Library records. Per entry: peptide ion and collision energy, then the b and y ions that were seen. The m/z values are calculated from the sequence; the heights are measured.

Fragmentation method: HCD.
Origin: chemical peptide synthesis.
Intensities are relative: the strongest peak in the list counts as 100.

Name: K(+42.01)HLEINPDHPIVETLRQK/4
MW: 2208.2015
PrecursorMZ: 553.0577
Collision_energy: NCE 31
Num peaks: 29
147.113 18 y1
308.172 73 b2
323.206 30 y5^2
389.216 7 b6^2
407.575 27 y10^3
421.256 23 b3
437.261 18 y7^2
478.268 35 y12^3
542.330 100 y9^2
550.298 66 b4
563.786 32 b9^2
610.859 63 y10^2
612.312 7 b10^2
645.404 39 y5
663.382 49 b5
668.373 6 y11^2
668.854 32 b11^2
680.373 20 y17^3
688.373 5 b17^3
716.899 92 y12^2
718.388 29 b12^2
773.920 31 y13^2
774.447 55 y6
777.425 37 b6
830.462 18 y14^2
873.515 36 y7
986.599 10 y8
989.505 23 b8
1083.652 36 y9

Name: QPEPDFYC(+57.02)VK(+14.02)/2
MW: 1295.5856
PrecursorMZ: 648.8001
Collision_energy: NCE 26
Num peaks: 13
161.128 13 y1
226.119 2 b2
260.197 7 y2
355.161 5 b3
420.228 23 y3
471.723 100 y7^2
536.244 3 y8^2
583.291 37 y4
584.771 4 y9^2
730.359 25 y5
845.386 15 y6
942.439 56 y7
1071.482 17 y8

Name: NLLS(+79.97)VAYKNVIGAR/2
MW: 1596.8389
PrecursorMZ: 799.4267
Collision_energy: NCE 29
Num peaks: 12
175.119 15 y1
228.134 38 b2
303.178 26 y3
341.218 24 b3
416.262 20 y4
545.822 7 y10^2
629.373 18 y6
757.468 38 y7
920.531 57 y8
991.568 100 y9
1090.637 21 y10
1257.635 15 y11

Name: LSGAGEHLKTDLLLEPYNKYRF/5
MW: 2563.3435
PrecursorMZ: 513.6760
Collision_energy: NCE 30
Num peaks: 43
166.086 9 y1
201.123 16 b2
243.129 8 y3^2
307.176 2 y4^2
322.187 3 y2
329.840 1 y7^3
364.198 5 y5^2
408.219 2 b12^3
445.730 4 y6^2
448.243 1 y10^3
485.251 17 y3
494.256 100 y7^2
497.769 8 b10^2
555.283 17 b11^2
558.777 12 y8^2
600.661 3 y14^3
611.825 16 b12^2
613.346 13 y4
615.319 36 y9^2
638.356 3 y15^3
652.305 5 b7
668.367 7 b13^2
671.861 20 y10^2
684.042 7 y16^3
724.909 1 b14^2
727.056 2 y17^3
727.389 24 y5
728.403 18 y11^2
746.064 18 y18^3
765.389 1 b8
769.743 16 y19^3
785.917 5 y12^2
788.750 11 y20^3
789.430 13 b15^2
836.441 5 y13^2
890.452 7 y6
900.488 3 y14^2
957.030 2 y15^2
987.505 32 y7
1109.559 4 b11
1116.547 7 y8
1222.643 2 b12
1229.631 3 y9

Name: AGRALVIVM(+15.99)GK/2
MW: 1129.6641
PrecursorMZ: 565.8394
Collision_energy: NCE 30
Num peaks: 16
147.113 44 y1
204.134 79 y2
285.167 13 b3
341.224 17 b7^2
351.170 57 y3
390.758 7 b8^2
450.238 27 y4
469.288 6 b5
563.322 18 y5
568.357 46 b6
662.391 6 y6
681.441 91 b7
780.509 100 b8
927.544 47 b9
984.566 12 b10
1002.613 6 y9

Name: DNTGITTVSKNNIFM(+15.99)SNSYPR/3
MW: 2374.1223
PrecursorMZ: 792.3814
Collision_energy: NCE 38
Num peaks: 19
175.119 54 y1
230.077 100 b2
272.172 63 y2
331.125 30 b3
388.146 39 b4
435.235 24 y3
501.230 9 b5
522.267 26 y4
636.310 26 y5
723.342 76 y6
743.859 7 y12^2
787.375 11 y13^2
870.377 23 y7
937.957 4 y16^2
1017.446 49 y8
1130.530 9 y9
1244.573 7 y10
1245.607 9 b12
1358.616 9 y11

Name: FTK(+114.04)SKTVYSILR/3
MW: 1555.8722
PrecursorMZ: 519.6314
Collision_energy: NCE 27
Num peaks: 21
175.119 14 y1
249.123 19 b2
288.203 9 y2
326.195 11 y5^2
401.287 12 y3
404.222 10 b6^2
426.253 4 y7^2
453.756 11 b7^2
488.319 60 y4
491.261 11 b3
533.816 11 y9^2
578.293 4 b4
651.382 100 y5
654.885 85 y10^2
705.409 65 y11^2
706.388 24 b5
750.451 18 y6
807.436 10 b6
851.499 14 y7
906.504 5 b7
1066.625 6 y9

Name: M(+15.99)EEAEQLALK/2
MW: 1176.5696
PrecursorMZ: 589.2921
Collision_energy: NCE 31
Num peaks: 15
147.113 41 y1
260.197 33 y2
277.085 59 b2
331.234 41 y3
406.128 42 b3
444.318 22 y4
477.165 10 b4
572.377 31 y5
606.208 5 b5
701.419 44 y6
734.266 8 b6
772.456 95 y7
847.350 5 b7
901.499 100 y8
1030.542 28 y9

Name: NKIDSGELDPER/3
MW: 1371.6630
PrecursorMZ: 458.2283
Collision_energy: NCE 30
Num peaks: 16
175.119 15 y1
201.111 15 y3^2
243.145 3 b2
258.624 3 y4^2
304.162 4 y2
372.680 3 b7^2
401.214 100 y3
471.256 2 b4
516.241 23 y4
615.310 2 b6
629.325 11 y5
744.352 13 b7
758.368 1 y6
815.389 2 y7
902.421 3 y8
1017.448 4 y9

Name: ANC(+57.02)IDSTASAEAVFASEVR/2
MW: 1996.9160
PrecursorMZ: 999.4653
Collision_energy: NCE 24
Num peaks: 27
175.119 14 y1
274.187 13 y2
346.118 64 b3
403.230 12 y3
459.202 14 b4
490.262 30 y4
561.299 42 y5
574.229 24 b5
661.261 10 b6
708.367 93 y6
762.309 9 b7
807.436 22 y7
833.346 9 b8
878.473 41 y8
991.415 7 b10
1007.516 48 y9
1078.553 44 y10
1165.585 100 y11
1191.495 12 b12
1236.622 86 y12
1290.563 10 b13
1337.670 31 y13
1424.702 35 y14
1437.631 6 b14
1508.669 7 b15
1539.729 92 y15
1652.813 18 y16

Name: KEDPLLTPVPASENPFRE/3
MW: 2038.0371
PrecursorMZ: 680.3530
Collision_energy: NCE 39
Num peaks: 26
148.060 8 y1
226.119 2 y3^2
258.145 5 b2
274.645 4 y4^2
292.158 2 b5^2
304.162 9 y2
348.700 2 b6^2
373.172 31 b3
399.224 6 b7^2
451.230 7 y3
470.225 12 b4
475.222 2 y8^2
523.749 18 y9^2
548.283 58 y4
583.309 45 b5
662.326 42 y5
696.393 28 b6
791.368 14 y6
797.440 41 b7
878.400 53 y7
894.493 3 b8
949.437 42 y8
993.562 10 b9
1046.490 100 y9
1145.559 3 y10
1242.611 5 y11